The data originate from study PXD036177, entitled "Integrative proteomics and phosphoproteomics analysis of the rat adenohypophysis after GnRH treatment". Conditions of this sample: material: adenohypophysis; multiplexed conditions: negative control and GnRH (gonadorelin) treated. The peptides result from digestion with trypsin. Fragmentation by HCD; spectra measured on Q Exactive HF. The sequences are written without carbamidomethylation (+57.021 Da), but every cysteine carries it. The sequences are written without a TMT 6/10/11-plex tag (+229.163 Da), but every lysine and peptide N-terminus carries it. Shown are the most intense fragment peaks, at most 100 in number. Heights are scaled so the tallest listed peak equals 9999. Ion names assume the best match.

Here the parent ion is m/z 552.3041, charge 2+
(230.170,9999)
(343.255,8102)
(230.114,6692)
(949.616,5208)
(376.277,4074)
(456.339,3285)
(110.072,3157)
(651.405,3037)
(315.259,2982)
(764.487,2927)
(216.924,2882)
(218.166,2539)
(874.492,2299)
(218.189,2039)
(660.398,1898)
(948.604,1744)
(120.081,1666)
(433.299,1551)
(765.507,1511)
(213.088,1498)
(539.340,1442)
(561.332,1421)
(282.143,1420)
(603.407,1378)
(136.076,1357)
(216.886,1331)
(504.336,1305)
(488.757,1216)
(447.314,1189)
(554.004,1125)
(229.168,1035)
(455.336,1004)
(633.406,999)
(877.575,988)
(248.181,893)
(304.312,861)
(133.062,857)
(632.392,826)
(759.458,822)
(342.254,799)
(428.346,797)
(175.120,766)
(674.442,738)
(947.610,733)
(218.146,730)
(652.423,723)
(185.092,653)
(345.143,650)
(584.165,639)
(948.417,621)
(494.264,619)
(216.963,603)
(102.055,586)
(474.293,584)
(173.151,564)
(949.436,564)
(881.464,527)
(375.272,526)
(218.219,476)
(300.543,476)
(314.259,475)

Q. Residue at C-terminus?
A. Asparagine [N].

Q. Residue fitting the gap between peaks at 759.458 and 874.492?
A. Between the peaks lies a gap of 115.034, matching aspartate (D), for which the residue mass is 115.027.

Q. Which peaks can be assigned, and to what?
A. 133.062 (y_1); 230.114 (y_2); 345.143 (y_3); 343.255 (b_1); 474.293 (b_2); 561.332 (b_3); 660.398 (b_4); 759.458 (b_5); 874.492 (b_6); 213.088 (y_2-NH3); 315.259 (a_1); 230.170 (intact tag)

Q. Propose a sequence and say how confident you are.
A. IMSVVDPN - 99%

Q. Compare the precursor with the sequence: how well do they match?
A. The expected m/z is 552.3020, making the error +3.7 ppm.